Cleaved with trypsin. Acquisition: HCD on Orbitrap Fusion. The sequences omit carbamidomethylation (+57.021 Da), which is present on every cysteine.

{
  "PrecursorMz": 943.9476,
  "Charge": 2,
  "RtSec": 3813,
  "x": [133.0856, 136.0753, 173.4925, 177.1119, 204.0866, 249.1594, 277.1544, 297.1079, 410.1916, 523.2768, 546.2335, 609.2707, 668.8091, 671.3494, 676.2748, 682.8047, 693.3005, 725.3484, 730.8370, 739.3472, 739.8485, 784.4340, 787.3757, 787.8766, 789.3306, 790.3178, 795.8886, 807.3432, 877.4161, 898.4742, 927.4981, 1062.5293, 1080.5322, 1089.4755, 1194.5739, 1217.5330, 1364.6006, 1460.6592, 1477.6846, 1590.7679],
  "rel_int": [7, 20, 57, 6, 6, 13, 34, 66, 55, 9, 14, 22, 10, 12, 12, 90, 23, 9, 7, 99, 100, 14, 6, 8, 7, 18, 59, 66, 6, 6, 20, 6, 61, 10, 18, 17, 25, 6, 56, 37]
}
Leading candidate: M[+15.9949]GAGNVFNPGQQFILYD
Chance of being right: 0.99
Modified residues: oxidation on M1
Chemical formula: C85H123N21O26S
Calculated monoisotopic mass: 1885.8669 Da
Error: +7.3 ppm
Intensity explained: 52%
Cleavages seen: 8 of 16
Specificity: one end was not made by the enzyme
Ions assigned:
* 136.0753 = immonium Y
* 249.1594 = internal LY-CO
* 277.1544 = internal LY
* 297.1079 = y2
* 410.1916 = y3
* 523.2768 = y4
* 546.2335 = b6
* 671.3494 = internal PGQQFI
* 676.2748 = b7-NH3
* 693.3005 = b7
* 789.3306 = b8-H2O
* 790.3178 = b8-NH3
* 807.3432 = b8
* 1062.5293 = y9-H2O
* 1080.5322 = y9
* 1089.4755 = b11
* 1194.5739 = y10
* 1217.5330 = b12
* 1364.6006 = b13
* 1460.6592 = b14-NH3
* 1477.6846 = b14
* 1590.7679 = b15